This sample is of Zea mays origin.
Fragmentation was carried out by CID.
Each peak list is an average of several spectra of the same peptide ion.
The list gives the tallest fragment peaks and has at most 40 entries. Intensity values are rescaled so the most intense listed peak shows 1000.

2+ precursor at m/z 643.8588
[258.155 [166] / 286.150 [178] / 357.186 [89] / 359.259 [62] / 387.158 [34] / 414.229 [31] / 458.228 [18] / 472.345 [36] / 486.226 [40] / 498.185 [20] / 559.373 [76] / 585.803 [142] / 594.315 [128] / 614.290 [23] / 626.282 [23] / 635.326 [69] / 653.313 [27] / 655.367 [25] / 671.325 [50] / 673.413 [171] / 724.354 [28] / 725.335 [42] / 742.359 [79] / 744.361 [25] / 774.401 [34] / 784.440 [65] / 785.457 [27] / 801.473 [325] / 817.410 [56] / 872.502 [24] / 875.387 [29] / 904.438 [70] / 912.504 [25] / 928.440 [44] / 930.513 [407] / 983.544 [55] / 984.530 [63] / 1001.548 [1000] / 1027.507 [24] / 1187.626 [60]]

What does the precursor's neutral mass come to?
The calculation (m/z − 1.00728) × 2 returns 1285.703 Da.

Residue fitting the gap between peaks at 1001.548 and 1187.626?
The distance between the peaks is 186.078, which fits the residue mass of tryptophan (W), 186.079.

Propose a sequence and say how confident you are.
VWAEQNSLVIK
Estimated probability: 0.99

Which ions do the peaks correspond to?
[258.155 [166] a2 / 286.150 [178] b2 / 357.186 [89] b3 / 359.259 [62] y3 / 387.158 [34] int(WAE) / 414.229 [31] int(NSLV) / 458.228 [18] a4 / 472.345 [36] y4 / 486.226 [40] b4 / 498.185 [20] unknown / 559.373 [76] y5 / 585.803 [142] y10-17^2 / 594.315 [128] y10^2 / 614.290 [23] b5 / 626.282 [23] unknown / 635.326 [69] unknown / 653.313 [27] unknown / 655.367 [25] unknown / 671.325 [50] unknown / 673.413 [171] y6 / 724.354 [28] unknown / 725.335 [42] unknown / 742.359 [79] unknown / 744.361 [25] unknown / 774.401 [34] unknown / 784.440 [65] y7-17 / 785.457 [27] y7-17 13C / 801.473 [325] y7 / 817.410 [56] unknown / 872.502 [24] unknown / 875.387 [29] unknown / 904.438 [70] unknown / 912.504 [25] y8-18 / 928.440 [44] b8 / 930.513 [407] y8 / 983.544 [55] y9-18 / 984.530 [63] y9-17 / 1001.548 [1000] y9 / 1027.507 [24] b9 / 1187.626 [60] y10]

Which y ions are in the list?
y3, y4, y5, y6, y7, y8, y9 and y10.

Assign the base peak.
For m/z 1001.548, the assignment is y9: the last 9 residues (AEQNSLVIK), charge 1+.

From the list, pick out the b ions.
b2, b3, b4, b5, b8 and b9.

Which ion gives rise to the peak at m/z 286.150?
At m/z 286.150: b2, corresponding to the first 2 residues (VW), charge 1+.